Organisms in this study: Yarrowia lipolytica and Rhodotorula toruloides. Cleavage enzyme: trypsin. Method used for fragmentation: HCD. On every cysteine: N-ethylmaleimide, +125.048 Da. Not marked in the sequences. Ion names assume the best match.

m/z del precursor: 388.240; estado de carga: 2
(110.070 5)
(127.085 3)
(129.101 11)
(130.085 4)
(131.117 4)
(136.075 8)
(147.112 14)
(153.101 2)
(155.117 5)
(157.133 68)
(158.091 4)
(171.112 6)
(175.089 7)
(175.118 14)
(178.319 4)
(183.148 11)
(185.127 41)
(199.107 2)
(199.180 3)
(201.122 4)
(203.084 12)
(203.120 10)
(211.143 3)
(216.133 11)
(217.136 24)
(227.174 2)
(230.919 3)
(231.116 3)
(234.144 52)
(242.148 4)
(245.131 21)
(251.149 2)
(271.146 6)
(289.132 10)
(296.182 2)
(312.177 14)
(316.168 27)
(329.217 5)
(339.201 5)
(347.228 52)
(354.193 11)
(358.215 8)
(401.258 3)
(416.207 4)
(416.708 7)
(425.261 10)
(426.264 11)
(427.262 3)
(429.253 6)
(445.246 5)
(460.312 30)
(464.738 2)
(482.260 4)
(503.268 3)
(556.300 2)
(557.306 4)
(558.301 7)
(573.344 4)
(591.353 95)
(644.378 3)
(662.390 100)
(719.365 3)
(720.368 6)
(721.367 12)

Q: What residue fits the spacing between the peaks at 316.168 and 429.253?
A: The step is 113.085; leucine or isoleucine (L/I) has residue mass 113.084 and matches it.

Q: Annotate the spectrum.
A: 147.112 y1+, 234.144 y2+, 347.228 y3+, 460.312 y4+, 591.353 y5+, 296.182 y5++, 662.390 y6+, 185.127 b2+, 316.168 b3+, 429.253 b4+, 129.101 y1-H2O+, 130.085 y1-NH3+, 216.133 y2-H2O+, 329.217 y3-H2O+, 573.344 y5-H2O+, 644.378 y6-H2O+, 157.133 a2+, 401.258 a4+, 175.089 internal AM-CO, 199.180 internal IL-CO, 201.122 internal LS, 203.084 internal AM, 217.136 internal MI-CO, 227.174 internal IL, 245.131 internal MI, 358.215 internal MIL, 445.246 internal MILS

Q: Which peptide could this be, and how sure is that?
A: LAMILSK
Confidence: firm, 99%
Alternatives: n/a

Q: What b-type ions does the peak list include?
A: b2, b3 and b4.

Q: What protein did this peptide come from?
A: RHTO0S15e03290g1_1 (RHTO0S_15e03290g, A0A061BD47, Rhodotorula toruloides), residues 493 to 499; number of other genes with the same peptide: 2.

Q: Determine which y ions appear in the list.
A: y1, y2, y3, y4, y5 and y6.